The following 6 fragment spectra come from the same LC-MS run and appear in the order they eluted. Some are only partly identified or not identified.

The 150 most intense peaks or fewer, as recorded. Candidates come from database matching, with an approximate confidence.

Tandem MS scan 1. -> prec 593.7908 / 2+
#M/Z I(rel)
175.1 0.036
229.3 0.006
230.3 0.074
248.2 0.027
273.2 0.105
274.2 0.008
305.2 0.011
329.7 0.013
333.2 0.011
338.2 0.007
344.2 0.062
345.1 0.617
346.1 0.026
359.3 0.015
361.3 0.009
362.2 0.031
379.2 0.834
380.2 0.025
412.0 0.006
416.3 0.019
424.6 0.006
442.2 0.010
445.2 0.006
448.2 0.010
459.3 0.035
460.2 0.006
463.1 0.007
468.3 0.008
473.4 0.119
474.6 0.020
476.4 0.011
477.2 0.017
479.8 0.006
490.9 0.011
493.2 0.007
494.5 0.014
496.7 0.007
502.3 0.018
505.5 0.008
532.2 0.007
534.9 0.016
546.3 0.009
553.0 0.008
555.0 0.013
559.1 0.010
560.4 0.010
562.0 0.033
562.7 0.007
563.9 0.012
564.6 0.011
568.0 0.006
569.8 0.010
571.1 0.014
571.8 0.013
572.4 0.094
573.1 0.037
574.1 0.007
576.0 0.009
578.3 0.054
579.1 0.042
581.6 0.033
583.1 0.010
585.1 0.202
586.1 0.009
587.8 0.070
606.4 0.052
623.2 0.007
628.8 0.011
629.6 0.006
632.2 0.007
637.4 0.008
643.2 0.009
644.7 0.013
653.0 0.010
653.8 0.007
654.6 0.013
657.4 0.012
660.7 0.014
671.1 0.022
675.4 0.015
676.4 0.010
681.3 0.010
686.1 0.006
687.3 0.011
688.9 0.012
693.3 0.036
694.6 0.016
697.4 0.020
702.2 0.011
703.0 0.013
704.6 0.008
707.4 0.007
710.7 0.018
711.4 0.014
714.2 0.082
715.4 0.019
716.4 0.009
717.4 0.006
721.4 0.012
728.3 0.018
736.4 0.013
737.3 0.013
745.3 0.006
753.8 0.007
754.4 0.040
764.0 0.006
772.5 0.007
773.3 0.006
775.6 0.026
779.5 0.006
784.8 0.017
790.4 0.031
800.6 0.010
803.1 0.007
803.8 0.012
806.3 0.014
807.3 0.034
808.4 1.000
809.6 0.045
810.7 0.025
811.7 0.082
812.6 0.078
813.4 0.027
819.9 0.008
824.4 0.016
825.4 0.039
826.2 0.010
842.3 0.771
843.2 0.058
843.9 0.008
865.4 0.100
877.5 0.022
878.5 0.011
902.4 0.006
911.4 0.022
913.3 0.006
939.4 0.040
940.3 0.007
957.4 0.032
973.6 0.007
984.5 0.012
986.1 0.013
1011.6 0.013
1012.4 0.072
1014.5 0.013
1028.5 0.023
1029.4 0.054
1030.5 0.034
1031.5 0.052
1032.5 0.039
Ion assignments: 175.1 (y1) | 345.1 (b1) | 362.2 (y3-17) | 379.2 (y3) | 380.2 (y3 M+1) | 459.3 (b2) | 460.2 (b2 M+1) | 578.3 (a3) | 585.1 (p-18(2+)) | 606.4 (b3) | 693.3 (b4) | 790.4 (b5-18) | 808.4 (b5) | 809.6 (b5 M+1) | 825.4 (y7-17) | 826.2 (y7-17 M+1) | 842.3 (y7) | 843.2 (y7 M+1) | 865.4 (b6) | 1012.4 (b7)
Top candidate: (tmt)-N(deam)NFSDGFR
Probability correct: 98%
Calculated monoisotopic mass: 1185.5617 Da | Precursor mass error: +4.5 ppm | Backbone bonds with an ion: 7 of 7 | Organism: Mus musculus

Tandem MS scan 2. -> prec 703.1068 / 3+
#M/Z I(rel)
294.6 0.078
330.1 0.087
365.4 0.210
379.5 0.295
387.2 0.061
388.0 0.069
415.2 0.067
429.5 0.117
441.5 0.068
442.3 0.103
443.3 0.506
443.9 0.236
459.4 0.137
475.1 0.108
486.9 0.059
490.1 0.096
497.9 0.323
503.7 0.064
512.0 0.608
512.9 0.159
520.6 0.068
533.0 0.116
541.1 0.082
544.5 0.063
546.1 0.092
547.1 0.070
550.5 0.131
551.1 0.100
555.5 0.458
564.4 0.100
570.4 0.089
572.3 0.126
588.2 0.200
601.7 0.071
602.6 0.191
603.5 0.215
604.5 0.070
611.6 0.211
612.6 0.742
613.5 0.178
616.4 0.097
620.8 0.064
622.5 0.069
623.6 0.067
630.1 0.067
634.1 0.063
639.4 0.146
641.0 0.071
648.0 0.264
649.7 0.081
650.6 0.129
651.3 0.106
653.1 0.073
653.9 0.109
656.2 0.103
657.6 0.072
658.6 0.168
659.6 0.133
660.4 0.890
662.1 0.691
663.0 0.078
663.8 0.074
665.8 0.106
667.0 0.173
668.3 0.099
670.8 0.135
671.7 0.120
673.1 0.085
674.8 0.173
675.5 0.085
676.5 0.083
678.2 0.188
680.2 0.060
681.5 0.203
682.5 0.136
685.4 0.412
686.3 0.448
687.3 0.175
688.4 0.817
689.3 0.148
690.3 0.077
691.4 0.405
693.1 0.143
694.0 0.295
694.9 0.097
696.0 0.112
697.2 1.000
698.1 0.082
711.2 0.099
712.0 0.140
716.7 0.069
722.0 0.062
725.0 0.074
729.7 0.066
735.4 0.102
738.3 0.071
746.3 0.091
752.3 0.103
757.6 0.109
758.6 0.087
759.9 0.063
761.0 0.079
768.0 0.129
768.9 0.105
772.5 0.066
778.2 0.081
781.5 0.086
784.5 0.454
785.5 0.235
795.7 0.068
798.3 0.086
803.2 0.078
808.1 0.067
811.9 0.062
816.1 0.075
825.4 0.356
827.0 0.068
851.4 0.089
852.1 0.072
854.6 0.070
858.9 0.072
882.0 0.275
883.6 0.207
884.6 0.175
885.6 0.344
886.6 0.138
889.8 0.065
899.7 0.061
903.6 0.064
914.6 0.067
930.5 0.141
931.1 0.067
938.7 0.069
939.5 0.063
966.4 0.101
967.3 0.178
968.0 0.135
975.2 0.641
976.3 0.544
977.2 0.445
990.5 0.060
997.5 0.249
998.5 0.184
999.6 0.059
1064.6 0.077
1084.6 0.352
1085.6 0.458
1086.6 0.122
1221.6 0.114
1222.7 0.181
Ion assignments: 442.3 (y8(2+)) | 443.3 (b4(2+)) | 512.0 (b5(2+)) | 555.5 (b6(2+)) | 572.3 (y5) | 612.6 (b7(2+)) | 662.1 (b8(2+)) | 675.5 (y12(2+)) | 685.4 (y6) | 725.0 (y13(2+)) | 768.0 (b10(2+)) | 784.5 (y7) | 785.5 (y7 M+1) | 825.4 (b11(2+)) | 883.6 (y8) | 885.6 (b4) | 886.6 (b4 M+1) | 997.5 (y9) | 998.5 (y9 M+1) | 1084.6 (y10) | 1221.6 (y11)
Top candidate: (tmt)-K(tmt)AVQHSNVVINLIGR isolated at M+1
Probability correct: 95%
Calculated monoisotopic mass: 2105.2839 Da | Backbone bonds with an ion: 10 of 14 | Organism: Mus musculus

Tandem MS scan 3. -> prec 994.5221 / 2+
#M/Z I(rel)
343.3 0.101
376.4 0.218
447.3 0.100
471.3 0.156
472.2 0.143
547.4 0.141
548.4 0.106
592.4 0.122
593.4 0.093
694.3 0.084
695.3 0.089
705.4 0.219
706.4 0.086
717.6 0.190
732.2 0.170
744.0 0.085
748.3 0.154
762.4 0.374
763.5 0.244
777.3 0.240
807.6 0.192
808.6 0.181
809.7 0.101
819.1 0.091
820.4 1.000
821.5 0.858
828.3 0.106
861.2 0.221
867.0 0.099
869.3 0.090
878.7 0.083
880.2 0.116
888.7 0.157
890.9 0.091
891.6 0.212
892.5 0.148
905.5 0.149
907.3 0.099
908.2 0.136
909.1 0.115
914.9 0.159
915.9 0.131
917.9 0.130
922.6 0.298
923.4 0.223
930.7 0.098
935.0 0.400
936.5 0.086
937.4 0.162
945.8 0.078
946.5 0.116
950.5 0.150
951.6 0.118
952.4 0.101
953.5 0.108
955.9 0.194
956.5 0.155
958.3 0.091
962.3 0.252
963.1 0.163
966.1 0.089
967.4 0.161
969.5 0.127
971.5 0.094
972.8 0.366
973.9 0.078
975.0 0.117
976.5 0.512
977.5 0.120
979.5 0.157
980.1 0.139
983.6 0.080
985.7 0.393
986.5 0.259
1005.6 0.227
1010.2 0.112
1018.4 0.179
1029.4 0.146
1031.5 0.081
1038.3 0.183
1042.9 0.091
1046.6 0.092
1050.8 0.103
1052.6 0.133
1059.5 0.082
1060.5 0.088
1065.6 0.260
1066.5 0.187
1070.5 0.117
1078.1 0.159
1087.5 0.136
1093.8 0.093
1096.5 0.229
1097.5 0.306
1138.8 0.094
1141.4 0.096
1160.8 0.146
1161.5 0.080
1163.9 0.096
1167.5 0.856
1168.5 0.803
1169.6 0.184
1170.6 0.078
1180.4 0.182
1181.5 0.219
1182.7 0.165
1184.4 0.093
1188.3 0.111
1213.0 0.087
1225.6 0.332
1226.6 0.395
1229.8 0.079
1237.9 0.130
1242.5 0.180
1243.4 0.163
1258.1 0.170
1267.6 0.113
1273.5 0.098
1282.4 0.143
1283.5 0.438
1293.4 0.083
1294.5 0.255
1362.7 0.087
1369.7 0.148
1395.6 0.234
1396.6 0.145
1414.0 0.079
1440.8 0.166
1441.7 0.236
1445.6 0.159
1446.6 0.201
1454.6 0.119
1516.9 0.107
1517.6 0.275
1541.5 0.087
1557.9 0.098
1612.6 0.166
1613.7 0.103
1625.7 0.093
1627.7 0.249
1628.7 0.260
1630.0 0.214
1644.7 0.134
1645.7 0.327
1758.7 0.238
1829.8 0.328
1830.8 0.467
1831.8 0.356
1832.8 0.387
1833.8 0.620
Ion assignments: 343.3 (b1) | 376.4 (y1) | 447.3 (y2) | 471.3 (b2) | 705.4 (b4) | 706.4 (b4 M+1) | 762.4 (y4) | 820.4 (b5) | 891.6 (y5) | 892.5 (y5 M+1) | 983.6 (b6) | 1096.5 (b7) | 1167.5 (y7) | 1225.6 (b8) | 1282.4 (y8) | 1445.6 (y9) | 1644.7 (y11)
Top candidate: (tmt)-IQAYDYLEC(nem)SAK(tmt) isolated at M+1
Probability correct: 99%
Calculated monoisotopic mass: 1986.0174 Da | Backbone bonds with an ion: 10 of 11 | Organism: Mus musculus

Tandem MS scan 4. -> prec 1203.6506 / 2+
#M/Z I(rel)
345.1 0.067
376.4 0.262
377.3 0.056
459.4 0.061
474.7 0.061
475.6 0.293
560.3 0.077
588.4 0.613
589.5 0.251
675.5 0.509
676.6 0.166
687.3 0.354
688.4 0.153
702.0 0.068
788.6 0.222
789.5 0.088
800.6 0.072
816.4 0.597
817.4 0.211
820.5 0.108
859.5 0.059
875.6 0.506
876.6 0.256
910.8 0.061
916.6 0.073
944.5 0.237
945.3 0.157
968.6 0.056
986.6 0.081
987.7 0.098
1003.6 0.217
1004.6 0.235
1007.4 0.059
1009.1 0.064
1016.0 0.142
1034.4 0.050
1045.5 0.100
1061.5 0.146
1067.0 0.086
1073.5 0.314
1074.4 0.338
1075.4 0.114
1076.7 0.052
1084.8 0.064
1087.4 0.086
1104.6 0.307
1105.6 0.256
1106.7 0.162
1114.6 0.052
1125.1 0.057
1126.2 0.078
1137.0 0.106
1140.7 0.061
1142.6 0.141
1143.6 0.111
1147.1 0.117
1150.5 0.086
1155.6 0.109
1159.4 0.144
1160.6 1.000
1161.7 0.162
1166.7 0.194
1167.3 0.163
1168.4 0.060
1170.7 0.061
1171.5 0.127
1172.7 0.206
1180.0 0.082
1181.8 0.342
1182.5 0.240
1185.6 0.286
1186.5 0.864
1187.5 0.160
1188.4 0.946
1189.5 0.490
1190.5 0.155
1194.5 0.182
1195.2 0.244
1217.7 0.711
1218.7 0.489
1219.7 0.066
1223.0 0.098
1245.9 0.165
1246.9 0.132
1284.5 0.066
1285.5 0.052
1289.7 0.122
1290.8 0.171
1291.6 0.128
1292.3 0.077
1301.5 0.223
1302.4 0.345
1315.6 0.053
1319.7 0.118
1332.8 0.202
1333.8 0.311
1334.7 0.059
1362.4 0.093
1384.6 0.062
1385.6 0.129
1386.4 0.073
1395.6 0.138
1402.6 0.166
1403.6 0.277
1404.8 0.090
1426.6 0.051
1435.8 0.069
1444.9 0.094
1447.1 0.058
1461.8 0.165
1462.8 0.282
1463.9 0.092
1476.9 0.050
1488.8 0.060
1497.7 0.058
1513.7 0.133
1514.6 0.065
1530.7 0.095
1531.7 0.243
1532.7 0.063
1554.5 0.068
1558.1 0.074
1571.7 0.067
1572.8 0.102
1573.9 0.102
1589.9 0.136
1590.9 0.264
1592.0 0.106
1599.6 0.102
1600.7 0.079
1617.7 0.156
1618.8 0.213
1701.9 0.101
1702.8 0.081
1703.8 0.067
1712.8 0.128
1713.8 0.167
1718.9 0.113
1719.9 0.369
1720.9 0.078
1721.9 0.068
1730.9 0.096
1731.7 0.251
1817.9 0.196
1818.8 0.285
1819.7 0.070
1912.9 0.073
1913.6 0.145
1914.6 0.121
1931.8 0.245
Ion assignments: 345.1 (b1) | 376.4 (y1) | 377.3 (y1 M+1) | 459.4 (b2) | 475.6 (y2) | 560.3 (a3) | 588.4 (y3 or b3) | 675.5 (y4) | 676.6 (y4 M+1) | 687.3 (b4) | 688.4 (b4 M+1) | 788.6 (y5) | 789.5 (y5 M+1) | 816.4 (b5) | 817.4 (b5 M+1) | 875.6 (y6) | 876.6 (y6 M+1) | 916.6 (a6) | 944.5 (b6) | 945.3 (b6 M+1) | 986.6 (y7-17) | 1003.6 (y7) | 1045.5 (a7) | 1073.5 (b7) | 1104.6 (y8) | 1105.6 (y8 M+1) | 1170.7 (b8-18) | 1171.5 (b8-17) | 1188.4 (b8) | 1189.5 (b8 M+1) | 1217.7 (y9) | 1218.7 (y9 M+1) | 1284.5 (b9-17) | 1285.5 (b9-17 M+1) | 1301.5 (b9) | 1332.8 (y10) | 1384.6 (b10-18) | 1385.6 (b10-17) | 1402.6 (b10) | 1461.8 (y11) | 1513.7 (b11-17) | 1514.6 (b11-17 M+1) | 1530.7 (b11) | 1571.7 (y12-18) | 1589.9 (y12) | 1617.7 (b12) | 1701.9 (y13-17) | 1702.8 (y13-17 M+1) | 1712.8 (b13-18) | 1713.8 (b13-17) | 1718.9 (y13) | 1730.9 (b13) | 1817.9 (y14 or b14) | 1912.9 (b15-18)
Top candidate: (tmt)-DNEVEQEDLTQSLSLVK(tmt) isolated at M+1
Probability correct: 95%
Calculated monoisotopic mass: 2404.2739 Da | Backbone bonds with an ion: 14 of 16 | Organism: Mus musculus

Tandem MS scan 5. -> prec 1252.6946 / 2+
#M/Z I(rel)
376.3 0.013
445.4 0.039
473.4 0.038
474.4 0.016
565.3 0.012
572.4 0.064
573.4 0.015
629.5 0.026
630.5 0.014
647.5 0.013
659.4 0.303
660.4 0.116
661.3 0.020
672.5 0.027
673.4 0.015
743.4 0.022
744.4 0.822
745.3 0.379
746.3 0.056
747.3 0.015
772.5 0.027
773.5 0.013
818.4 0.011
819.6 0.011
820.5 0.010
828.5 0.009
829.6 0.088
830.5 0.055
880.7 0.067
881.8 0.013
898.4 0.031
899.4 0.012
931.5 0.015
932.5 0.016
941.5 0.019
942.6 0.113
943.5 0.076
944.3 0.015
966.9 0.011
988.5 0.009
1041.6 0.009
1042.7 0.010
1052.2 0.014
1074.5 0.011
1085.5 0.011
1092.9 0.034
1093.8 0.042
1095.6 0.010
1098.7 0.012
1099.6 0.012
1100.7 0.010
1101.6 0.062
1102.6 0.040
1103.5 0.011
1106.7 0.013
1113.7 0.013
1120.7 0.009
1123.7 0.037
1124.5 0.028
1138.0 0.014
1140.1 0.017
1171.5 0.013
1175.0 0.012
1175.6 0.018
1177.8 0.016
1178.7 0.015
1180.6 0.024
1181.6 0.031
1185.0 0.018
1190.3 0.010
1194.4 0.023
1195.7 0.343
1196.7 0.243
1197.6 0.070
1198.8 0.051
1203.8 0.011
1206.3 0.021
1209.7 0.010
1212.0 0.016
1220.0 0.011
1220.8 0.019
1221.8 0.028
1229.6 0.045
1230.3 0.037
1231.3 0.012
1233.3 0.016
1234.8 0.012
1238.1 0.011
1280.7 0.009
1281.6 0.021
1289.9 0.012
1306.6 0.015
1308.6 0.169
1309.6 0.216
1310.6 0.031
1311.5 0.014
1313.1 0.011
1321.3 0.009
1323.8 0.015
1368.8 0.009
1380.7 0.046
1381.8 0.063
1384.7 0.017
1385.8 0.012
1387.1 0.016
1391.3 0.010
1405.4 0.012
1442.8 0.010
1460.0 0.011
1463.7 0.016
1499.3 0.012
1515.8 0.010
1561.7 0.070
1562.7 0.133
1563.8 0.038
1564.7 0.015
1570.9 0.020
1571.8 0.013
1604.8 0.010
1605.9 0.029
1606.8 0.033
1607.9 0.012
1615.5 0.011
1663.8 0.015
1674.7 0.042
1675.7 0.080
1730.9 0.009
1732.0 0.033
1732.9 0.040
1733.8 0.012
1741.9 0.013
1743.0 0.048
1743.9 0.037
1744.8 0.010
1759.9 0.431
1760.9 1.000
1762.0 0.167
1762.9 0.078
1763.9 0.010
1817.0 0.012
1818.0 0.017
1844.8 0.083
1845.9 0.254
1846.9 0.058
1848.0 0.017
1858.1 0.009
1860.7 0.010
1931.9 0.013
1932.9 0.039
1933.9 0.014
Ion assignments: 445.4 (a2) | 473.4 (b2) | 474.4 (b2 M+1) | 572.4 (b3) | 573.4 (b3 M+1) | 629.5 (b4) | 659.4 (y4) | 660.4 (y4 M+1) | 744.4 (b5) | 745.3 (b5 M+1) | 772.5 (y5) | 773.5 (y5 M+1) | 829.6 (y6) | 830.5 (y6 M+1) | 898.4 (b7) | 899.4 (b7 M+1) | 942.6 (y7) | 943.5 (y7 M+1) | 1123.7 (b9) | 1124.5 (b9 M+1) | 1180.6 (b10) | 1195.7 (y10) | 1196.7 (y10 M+1) | 1308.6 (b11) | 1380.7 (y12) | 1561.7 (b14) | 1605.9 (y14) | 1606.8 (y14 M+1) | 1674.7 (b15) | 1732.0 (b16) | 1732.9 (b16 M+1) | 1743.0 (y16-17) | 1743.9 (y16-17 M+1) | 1759.9 (y16) | 1844.8 (b17)
Top candidate: (tmt)-GWVGDPGPQGQPGVLGLPGEK(tmt) isolated at M+1
Probability correct: 55%
Alternative assignments: (tmt)-GWVGDPGPQ(deam)GQPGVLGLPGEK(tmt) 40%
Either deamidation, or the instrument picked a heavier isotope.
Organism: Mus musculus

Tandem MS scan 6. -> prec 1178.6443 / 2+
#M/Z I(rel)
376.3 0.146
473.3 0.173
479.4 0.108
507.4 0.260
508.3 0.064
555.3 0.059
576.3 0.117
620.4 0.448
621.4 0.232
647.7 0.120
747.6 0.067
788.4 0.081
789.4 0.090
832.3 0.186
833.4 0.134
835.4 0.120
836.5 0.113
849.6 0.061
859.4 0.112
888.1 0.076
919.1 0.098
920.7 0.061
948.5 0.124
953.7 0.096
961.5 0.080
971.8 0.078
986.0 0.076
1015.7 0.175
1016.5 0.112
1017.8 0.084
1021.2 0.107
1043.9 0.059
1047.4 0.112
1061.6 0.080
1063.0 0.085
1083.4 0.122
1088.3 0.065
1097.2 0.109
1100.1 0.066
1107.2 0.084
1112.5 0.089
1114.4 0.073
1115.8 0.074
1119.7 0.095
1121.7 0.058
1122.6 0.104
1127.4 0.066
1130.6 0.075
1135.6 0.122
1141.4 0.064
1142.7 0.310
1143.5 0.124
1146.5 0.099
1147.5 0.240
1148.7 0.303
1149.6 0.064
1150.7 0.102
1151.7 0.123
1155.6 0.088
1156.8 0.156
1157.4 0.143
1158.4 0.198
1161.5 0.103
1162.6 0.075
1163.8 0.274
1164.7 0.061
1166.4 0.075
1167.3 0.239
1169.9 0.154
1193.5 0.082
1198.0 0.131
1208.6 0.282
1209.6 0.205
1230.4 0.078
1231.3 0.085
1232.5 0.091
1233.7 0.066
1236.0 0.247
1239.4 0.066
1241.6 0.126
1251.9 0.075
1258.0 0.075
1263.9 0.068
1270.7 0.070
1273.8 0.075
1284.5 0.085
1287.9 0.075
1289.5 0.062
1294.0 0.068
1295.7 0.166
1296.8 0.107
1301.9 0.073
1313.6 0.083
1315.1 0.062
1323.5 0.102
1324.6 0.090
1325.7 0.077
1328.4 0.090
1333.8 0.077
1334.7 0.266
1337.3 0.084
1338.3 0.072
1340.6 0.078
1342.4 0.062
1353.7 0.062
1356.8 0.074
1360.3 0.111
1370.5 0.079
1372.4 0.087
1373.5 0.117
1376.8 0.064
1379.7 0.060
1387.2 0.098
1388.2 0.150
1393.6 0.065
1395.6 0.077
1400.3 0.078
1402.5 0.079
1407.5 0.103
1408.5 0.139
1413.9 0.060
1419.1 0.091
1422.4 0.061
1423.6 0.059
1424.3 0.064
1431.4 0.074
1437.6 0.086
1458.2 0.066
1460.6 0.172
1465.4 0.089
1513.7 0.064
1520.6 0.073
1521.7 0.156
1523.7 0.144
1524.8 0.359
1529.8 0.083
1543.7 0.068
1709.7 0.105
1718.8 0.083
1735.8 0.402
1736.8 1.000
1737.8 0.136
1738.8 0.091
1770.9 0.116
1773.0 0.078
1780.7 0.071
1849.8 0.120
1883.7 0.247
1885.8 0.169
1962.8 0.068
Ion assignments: 376.3 (y1) | 479.4 (a2) | 507.4 (b2) | 508.3 (b2 M+1) | 576.3 (y3) | 620.4 (b3) | 621.4 (b3 M+1) | 832.3 (b5) | 835.4 (y6) | 948.5 (y7) | 961.5 (b6) | 1061.6 (y8) | 1147.5 (b8) | 1208.6 (y9) | 1209.6 (y9 M+1) | 1323.5 (y10) | 1324.6 (y10 M+1) | 1376.8 (y11-18) | 1379.7 (a10) | 1407.5 (b10) | 1520.6 (b11) | 1523.7 (y12) | 1735.8 (y14) | 1962.8 (b16-17)
Top candidate: (tmt)-NYIPDEADFLLGMATVK(tmt) isolated at M+1
Probability correct: 98%
Calculated monoisotopic mass: 2354.2598 Da | Backbone bonds with an ion: 11 of 16 | Organism: Mus musculus

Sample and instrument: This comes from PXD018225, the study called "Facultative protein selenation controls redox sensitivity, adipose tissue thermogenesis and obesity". Organism: Mus musculus. The digesting enzyme was trypsin. Instrument and fragmentation method: LTQ Orbitrap Velos, CID. Expect fragment mass errors of up to 0.5 m/z.